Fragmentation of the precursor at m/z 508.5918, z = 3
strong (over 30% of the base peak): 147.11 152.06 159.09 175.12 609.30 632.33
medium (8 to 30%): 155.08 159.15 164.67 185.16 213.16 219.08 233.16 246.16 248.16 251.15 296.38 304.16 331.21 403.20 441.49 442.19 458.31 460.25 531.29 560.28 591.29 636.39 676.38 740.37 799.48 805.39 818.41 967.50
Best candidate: HLEGATPWTAEGVR
Reliability: 99%
Mods: none
Formula: C67H102N20O21
Calculated monoisotopic mass: 1522.7528 Da
Error: +0.5 ppm
Matched intensity: 42%
Bonds covered: 8 of 13
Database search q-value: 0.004
From protein: Acetyl-CoA hydrolase (acer-1, Q18599)
Position in protein: 90-103
Species: Caenorhabditis elegans
Peaks accounted for: 632.33 = y6, 175.12 = y1, 609.30 = b6, 159.09 = Imm-W, 531.29 = y5, 591.29 = b6-H2O, 460.25 = y4, 251.15 = b2, 331.21 = y3, 818.41 = y7

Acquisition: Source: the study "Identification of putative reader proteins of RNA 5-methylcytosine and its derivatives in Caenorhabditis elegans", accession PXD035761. The sample material stems from Caenorhabditis elegans. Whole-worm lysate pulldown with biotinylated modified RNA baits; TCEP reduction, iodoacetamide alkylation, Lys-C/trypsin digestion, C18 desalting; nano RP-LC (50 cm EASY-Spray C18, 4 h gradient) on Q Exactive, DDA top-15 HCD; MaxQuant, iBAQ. The sample: material: whole worm lysate, RNA bait pulldown; time: gravid adult; medium: NGM plates with E. coli HB101. Enzyme: trypsin. MS/MS acquired on Q Exactive. The peak lists were processed by MaxQuant, which moves fragments of known charge to their 1+ m/z.